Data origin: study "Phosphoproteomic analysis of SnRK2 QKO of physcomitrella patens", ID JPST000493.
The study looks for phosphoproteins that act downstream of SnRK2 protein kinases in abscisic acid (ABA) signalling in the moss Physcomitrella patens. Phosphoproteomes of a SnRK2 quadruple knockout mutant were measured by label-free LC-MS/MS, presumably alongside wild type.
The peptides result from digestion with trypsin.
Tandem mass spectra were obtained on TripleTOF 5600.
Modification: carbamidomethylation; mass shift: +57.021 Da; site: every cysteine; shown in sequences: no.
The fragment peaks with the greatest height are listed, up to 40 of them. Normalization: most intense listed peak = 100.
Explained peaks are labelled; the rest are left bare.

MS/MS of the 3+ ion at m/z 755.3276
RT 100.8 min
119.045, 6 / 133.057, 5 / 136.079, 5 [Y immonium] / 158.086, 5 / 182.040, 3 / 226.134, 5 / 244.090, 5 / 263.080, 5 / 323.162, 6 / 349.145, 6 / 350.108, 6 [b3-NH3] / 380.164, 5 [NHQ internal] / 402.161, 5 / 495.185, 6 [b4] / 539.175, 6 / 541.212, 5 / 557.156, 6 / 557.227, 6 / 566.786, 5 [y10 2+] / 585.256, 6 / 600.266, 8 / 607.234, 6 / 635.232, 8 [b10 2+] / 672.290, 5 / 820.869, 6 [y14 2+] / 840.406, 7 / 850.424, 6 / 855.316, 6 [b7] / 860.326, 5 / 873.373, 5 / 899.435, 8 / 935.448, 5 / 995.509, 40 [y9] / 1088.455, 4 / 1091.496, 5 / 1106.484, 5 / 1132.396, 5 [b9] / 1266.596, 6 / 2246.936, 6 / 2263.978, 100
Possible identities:
1. DNHQEACNYHPGPAVFHDR (high, 90%)
Mods: only the fixed ones
Monoisotopic mass: 2262.9613 Da
Mass error: -0.2 ppm
Backbone bonds with an ion: 5 of 18
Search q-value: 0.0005
Observed mass: 2262.961 Da
Residues the ladder does not order: D1-Q4, A6-C7, N8-Y9, P11-R19